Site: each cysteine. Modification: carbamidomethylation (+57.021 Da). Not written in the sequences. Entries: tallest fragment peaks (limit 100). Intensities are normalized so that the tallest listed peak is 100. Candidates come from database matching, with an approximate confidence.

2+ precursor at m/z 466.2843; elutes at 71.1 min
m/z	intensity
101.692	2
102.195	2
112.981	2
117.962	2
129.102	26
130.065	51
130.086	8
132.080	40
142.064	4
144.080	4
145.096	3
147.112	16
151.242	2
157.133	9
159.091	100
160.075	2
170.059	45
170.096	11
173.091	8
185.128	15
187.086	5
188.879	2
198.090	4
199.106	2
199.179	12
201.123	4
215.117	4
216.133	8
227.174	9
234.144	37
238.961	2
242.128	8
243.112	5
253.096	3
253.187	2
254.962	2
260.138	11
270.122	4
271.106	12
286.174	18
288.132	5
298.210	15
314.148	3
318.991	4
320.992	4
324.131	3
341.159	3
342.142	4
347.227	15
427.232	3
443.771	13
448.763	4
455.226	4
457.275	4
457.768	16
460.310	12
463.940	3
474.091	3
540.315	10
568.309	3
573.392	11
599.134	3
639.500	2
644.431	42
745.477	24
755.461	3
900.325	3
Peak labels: y1 +K = 147.112, y2 +S = 234.144, y3 +L = 347.227, y4 +L = 460.310, y5 +I = 573.392, y6 +A = 644.431, y7 +T = 745.477, b2 +WT = 288.132, y1-H2O = 129.102, y1-NH3 = 130.086, y2-H2O = 216.133, b2-H2O = 270.122, b3-H2O = 341.159, a2 = 260.138, p-H2O++ = 457.275, p-NH3++ = 457.768, internal TA-CO = 145.096, internal AI-CO = 157.133, internal TA = 173.091, internal AI = 185.128, internal IL-CO = 199.179, internal LS = 201.123, internal IL = 227.174, internal TAI = 286.174, internal AIL = 298.210, Imm-W = 159.091
Candidates:
1. WTAILLSK | 0.99
Modifications: none | Formula: C45H74N10O11 | Bonds covered: 7 of 7 | From protein: Hypoxanthine phosphoribosyltransferase (bma-hprt-1, A0A0H5S2S1) | Taxon: Brugia malayi

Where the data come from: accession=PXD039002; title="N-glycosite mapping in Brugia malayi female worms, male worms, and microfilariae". Species: Brugia malayi. Sample details: material: whole worms; time: adult female; treatment: PNGase F deglycosylation in 18O water; extract: total tryptic peptides (no enrichment). Peptides were produced with trypsin as the protease. Peptides were fragmented with HCD and the spectra were recorded on Q Exactive.